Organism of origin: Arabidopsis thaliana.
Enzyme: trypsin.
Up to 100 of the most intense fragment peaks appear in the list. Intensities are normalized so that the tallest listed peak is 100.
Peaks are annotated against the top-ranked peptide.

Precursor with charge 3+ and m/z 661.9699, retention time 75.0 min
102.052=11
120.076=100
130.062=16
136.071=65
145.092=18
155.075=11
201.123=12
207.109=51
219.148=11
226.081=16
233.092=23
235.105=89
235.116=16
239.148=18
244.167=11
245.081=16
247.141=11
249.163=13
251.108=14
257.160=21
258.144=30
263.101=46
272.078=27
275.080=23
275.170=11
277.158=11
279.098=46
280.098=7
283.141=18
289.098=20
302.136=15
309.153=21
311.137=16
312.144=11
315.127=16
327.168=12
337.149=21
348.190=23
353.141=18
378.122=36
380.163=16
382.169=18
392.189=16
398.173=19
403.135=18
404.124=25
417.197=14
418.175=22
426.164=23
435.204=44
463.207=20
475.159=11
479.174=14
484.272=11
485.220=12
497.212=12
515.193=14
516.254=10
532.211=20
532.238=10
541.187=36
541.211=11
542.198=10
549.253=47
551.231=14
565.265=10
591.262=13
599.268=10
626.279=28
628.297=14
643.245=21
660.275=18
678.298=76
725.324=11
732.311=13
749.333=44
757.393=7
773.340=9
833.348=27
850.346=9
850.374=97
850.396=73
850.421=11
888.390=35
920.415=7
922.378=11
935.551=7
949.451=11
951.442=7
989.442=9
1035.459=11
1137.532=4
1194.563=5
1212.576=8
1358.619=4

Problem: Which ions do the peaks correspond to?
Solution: 207.109 -> a2, 235.105 -> b2, 257.160 -> y2-H2O, 258.144 -> y2-NH3, 275.170 -> y2, 302.136 -> internal TAE, 348.190 -> b3, 404.124 -> internal ENC[Carbamidomethyl], 417.197 -> y3-H2O, 418.175 -> y3-NH3, 435.204 -> y3, 532.211 -> y4-NH3, 549.253 -> y4, 626.279 -> b5, 660.275 -> y5-H2O, 678.298 -> y5, 732.311 -> y6-NH3, 749.333 -> y6, 773.340 -> b6, 833.348 -> y7-NH3, 850.374 -> y7, 888.390 -> b7, 949.451 -> y8, 1035.459 -> b8, 1358.619 -> y11

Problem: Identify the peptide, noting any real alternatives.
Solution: YAIYDFDFVTAENC[Carbamidomethyl]QK
Estimated confidence: 99%
Next best: nothing close

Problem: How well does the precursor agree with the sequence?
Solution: With a calculated m/z of 661.9646, the error comes to +8.0 ppm.